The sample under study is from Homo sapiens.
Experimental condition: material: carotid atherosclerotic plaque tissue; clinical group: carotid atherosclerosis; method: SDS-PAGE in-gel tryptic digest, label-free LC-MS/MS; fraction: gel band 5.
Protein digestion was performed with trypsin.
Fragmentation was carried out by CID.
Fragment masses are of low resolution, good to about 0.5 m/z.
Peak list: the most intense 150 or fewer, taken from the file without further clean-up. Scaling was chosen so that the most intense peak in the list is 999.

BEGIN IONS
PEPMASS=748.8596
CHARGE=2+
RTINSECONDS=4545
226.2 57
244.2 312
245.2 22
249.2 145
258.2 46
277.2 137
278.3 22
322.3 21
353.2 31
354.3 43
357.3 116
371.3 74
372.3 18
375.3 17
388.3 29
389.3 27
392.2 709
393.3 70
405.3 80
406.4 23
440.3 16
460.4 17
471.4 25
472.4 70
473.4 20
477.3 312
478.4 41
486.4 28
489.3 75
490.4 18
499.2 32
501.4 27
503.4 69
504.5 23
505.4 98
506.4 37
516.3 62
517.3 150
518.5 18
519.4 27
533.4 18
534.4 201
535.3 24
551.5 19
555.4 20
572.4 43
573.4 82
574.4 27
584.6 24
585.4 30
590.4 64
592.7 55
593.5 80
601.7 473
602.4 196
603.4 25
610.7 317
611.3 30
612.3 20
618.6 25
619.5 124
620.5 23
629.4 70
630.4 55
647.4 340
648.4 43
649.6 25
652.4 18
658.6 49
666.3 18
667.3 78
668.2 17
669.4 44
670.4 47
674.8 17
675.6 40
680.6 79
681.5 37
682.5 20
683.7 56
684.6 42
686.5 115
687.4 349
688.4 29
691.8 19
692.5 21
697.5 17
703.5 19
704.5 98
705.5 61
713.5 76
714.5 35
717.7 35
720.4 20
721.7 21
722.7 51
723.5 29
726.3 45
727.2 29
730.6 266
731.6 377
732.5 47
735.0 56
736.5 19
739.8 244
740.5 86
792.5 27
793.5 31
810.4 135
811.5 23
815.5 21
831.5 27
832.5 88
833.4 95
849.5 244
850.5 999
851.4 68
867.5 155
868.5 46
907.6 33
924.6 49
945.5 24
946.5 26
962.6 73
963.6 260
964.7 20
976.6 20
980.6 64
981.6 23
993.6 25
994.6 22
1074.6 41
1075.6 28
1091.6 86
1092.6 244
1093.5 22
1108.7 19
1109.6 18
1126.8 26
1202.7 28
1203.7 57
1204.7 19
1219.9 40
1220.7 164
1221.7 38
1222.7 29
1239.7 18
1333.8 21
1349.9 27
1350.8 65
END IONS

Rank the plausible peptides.
QEM[Oxidation]ELAMKMLEK
Match confidence: secure
Not ruled out: none close

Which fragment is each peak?
258.2 b2
371.3 y3-H2O
389.3 y3
516.3 b4-H2O
517.3 b4-NH3
518.5 b4-NH3 iso1
534.4 b4
535.3 b4 iso1
619.5 a5
647.4 b5
648.4 y5
739.8 precursor-H2O++
832.5 y7-H2O
833.4 y7-NH3
849.5 b7
850.5 y7
851.4 y7 iso1
945.5 y8-H2O
963.6 y8
964.7 y8 iso1
1074.6 y9-H2O
1092.6 y9
1093.5 y9 iso1
1203.7 b10-H2O

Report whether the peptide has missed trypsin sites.
The number of missed sites is 1: after K8.

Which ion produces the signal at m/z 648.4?
The peak at m/z 648.4 is the ion y5, which here means the last 5 residues (KMLEK), charge 1+.

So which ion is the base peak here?
The peak at m/z 850.5 is y7: the last 7 residues (AMKMLEK), charge 1+.